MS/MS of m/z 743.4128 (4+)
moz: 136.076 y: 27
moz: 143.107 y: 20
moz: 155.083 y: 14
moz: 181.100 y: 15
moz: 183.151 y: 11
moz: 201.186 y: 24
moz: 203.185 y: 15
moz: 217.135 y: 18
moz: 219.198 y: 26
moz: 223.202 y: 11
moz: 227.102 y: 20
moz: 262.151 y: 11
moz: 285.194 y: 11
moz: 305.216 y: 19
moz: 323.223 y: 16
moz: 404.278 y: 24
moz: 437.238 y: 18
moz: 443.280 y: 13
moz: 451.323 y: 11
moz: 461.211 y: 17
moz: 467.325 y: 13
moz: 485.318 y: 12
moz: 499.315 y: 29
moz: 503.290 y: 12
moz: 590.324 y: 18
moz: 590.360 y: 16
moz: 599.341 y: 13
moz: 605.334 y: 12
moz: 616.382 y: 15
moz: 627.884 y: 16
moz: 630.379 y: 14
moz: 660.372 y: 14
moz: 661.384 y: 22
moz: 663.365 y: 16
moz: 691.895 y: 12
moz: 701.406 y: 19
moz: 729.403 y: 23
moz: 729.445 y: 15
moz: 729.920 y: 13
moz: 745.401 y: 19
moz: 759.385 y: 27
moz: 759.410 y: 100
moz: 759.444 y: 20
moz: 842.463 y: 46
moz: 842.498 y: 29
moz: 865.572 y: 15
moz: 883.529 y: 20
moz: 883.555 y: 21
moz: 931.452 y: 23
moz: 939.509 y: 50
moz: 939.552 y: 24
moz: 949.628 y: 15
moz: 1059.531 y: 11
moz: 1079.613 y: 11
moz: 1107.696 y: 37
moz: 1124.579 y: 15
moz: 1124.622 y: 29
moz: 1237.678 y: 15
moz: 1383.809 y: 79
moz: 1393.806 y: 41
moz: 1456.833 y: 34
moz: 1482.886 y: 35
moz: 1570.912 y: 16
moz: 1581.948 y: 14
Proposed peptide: (+304.21)-M(+15.99)K(+304.21)IPFTDIYIGGAPPEILQSR
ID confidence: very high
Elemental formula: C122[13C]14H220N32[15N]2O37S
Calculated mass: 2969.6510 Da
Error: -9.7 ppm
Share of listed intensity explained: 23%
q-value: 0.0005
From protein: Laminin subunit alpha 4 (LAMA4, A0ABI7VX17)
Residues: 1249-1269
Measured neutral mass: 2969.622 Da
Order taken from the database: M1-I3, P4-D7, G11-A13, L18-Q19, S20-R21
Ion assignments:
- 136.08: Imm-Y
- 262.15: y2
- 437.24: internal PPEI
- 499.32: b3^2
- 503.29: y4
- 599.34: y5-NH3
- 616.38: y5
- 729.40: b7^2
- 745.40: y6
- 842.46: y7
- 939.51: y8
- 1124.62: y11
- 1237.68: y12
- 1570.91: b8

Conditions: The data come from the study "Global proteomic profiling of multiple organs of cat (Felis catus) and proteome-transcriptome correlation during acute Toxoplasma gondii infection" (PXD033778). Organism(s): Felis catus. Recorded for this sample: time: 7 days post-infection. Protease: trypsin. Instrument | TripleTOF 5600.